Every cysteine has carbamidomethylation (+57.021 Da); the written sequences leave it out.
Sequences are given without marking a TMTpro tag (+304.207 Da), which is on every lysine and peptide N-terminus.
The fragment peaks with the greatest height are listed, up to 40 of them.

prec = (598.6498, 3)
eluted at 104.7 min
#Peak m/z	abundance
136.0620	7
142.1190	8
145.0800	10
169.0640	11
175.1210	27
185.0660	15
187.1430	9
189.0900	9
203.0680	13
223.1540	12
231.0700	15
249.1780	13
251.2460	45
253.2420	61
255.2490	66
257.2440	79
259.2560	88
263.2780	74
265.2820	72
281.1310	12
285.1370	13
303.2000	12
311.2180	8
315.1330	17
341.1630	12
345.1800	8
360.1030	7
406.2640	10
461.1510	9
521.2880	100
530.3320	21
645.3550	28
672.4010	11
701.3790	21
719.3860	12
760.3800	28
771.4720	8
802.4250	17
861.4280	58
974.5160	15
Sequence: TDPTTLTDDEIIR (99%)
Modified residues: only the fixed ones | Elemental formula: C70[13C]7H129N17[15N]2O29 | Monoisotopic mass: 1792.9379 Da | Matched intensity: 33% | Cleavages seen: 9 of 12 | Residues whose order the peaks leave open: P3-T4, E10-I12
Fragment annotation: y1 (175.1210), y4 (530.3320), y5 (645.3550), y6 (760.3800), y7 (861.4280), y8 (974.5160), b1 (406.2640), b2 (521.2880), b4 (719.3860), b4-18 (701.3790), b5-18 (802.4250), DDE internal (360.1030), TDDE internal (461.1510)

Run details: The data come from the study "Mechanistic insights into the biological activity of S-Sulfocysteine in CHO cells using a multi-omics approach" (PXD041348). Biological source: Cricetulus griseus. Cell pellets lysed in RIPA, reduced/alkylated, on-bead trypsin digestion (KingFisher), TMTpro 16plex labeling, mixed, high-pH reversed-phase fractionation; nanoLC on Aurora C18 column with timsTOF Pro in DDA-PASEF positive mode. Conditions of this sample: run type: fraction series; strain: CHO-K1 GS; material: cells; extract: tryptic peptides, high pH reversed-phase fraction; fraction: fraction 1. The proteins underwent trypsin digestion. The data come from timsTOF Pro.